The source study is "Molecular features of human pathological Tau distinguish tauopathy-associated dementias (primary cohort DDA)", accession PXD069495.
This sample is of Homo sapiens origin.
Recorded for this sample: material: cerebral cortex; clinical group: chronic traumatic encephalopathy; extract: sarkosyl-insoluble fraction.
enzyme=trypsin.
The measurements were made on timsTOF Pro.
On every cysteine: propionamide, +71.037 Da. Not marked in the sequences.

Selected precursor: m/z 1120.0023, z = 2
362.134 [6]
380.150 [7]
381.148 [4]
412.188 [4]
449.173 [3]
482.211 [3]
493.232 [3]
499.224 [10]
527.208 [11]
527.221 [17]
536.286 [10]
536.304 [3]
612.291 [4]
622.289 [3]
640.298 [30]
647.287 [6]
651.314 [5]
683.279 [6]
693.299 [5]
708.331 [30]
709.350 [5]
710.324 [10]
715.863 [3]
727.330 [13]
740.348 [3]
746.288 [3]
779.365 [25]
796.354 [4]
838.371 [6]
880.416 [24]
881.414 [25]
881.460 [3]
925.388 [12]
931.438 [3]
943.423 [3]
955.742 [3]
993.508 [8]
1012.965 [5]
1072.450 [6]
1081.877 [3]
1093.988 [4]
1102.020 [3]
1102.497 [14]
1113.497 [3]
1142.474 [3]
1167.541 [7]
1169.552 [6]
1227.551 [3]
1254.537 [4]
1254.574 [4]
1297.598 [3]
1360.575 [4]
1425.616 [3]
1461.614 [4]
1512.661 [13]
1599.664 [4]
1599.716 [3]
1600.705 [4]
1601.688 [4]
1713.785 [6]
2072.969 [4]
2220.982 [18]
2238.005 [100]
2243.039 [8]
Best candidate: DTYFLSSEECITAGDFQNK 99%
Backbone bonds with an ion: 13 of 18
Protein match: Nuclear protein localization protein 4 homolog (NPLOC4, Q8TAT6)
Measured neutral mass: 2237.990 Da
Order taken from the database: D1-Y3, F16-K19
Fragment annotation:
362.134 [6] b3-H2O
380.150 [7] b3
381.148 [4] n/a
412.188 [4] TYF internal
449.173 [3] n/a
482.211 [3] n/a
493.232 [3] n/a
499.224 [10] n/a
527.208 [11] b4
527.221 [17] n/a
536.286 [10] y4
536.304 [3] n/a
612.291 [4] n/a
622.289 [3] b5-H2O
640.298 [30] b5
647.287 [6] n/a
651.314 [5] y5
683.279 [6] n/a
693.299 [5] n/a
708.331 [30] y6
709.350 [5] n/a
710.324 [10] n/a
715.863 [3] n/a
727.330 [13] b6
740.348 [3] n/a
746.288 [3] n/a
779.365 [25] y7
796.354 [4] b7-H2O
838.371 [6] n/a
880.416 [24] y8
881.414 [25] y8 13C
881.460 [3] n/a
925.388 [12] b8-H2O
931.438 [3] n/a
943.423 [3] b8
955.742 [3] n/a
993.508 [8] y9
1012.965 [5] n/a
1072.450 [6] b9
1081.877 [3] n/a
1093.988 [4] n/a
1102.020 [3] n/a
1102.497 [14] n/a
1113.497 [3] n/a
1142.474 [3] n/a
1167.541 [7] y10
1169.552 [6] n/a
1227.551 [3] n/a
1254.537 [4] n/a
1254.574 [4] n/a
1297.598 [3] n/a
1360.575 [4] n/a
1425.616 [3] y12
1461.614 [4] n/a
1512.661 [13] y13
1599.664 [4] n/a
1599.716 [3] y14
1600.705 [4] n/a
1601.688 [4] n/a
1713.785 [6] n/a
2072.969 [4] n/a
2220.982 [18] n/a
2238.005 [100] n/a
2243.039 [8] n/a